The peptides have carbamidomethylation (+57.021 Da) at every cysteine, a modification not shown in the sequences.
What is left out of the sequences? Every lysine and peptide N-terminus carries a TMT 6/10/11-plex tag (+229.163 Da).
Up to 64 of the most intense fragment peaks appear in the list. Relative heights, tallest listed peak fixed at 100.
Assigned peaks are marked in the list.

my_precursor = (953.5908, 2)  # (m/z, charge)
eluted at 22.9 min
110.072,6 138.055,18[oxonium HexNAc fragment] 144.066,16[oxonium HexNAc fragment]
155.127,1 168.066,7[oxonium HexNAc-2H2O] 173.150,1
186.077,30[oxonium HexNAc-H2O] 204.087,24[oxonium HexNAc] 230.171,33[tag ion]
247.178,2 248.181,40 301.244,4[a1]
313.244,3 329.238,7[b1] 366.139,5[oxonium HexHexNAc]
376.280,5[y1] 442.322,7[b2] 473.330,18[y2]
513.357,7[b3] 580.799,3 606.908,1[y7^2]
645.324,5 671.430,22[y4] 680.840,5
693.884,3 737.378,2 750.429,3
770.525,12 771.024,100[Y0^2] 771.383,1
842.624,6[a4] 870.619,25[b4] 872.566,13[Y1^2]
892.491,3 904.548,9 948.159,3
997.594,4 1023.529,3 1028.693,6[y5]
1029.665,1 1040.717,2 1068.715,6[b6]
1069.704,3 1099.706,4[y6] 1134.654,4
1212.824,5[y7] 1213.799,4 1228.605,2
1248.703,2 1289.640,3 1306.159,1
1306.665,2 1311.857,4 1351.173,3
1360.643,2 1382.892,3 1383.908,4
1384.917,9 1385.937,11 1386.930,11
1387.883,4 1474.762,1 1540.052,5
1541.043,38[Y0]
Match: VLAKPT(+365.13)PK
Match probability: 0.90
Modified residues: O-linked sugar of composition HexNAc1Hex1 on T6
Calculated mass: 1905.1643 Da
Error: +1.5 ppm
Matched intensity: 68%
Source protein: Proteoglycan 4 (PRG4, Q92954)
Location: 327-334
Order taken from the database: P5-T6

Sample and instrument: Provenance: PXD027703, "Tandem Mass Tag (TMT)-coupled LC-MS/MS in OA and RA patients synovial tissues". This one is from Homo sapiens. The sample: run type: fraction series; material: synovial tissue; mixed groups: rheumatoid arthritis pools and osteoarthritis pools; extract: high pH reversed-phase peptide fraction. Proteins were subjected to digestion with trypsin. Which instrument and fragmentation? Q Exactive and HCD.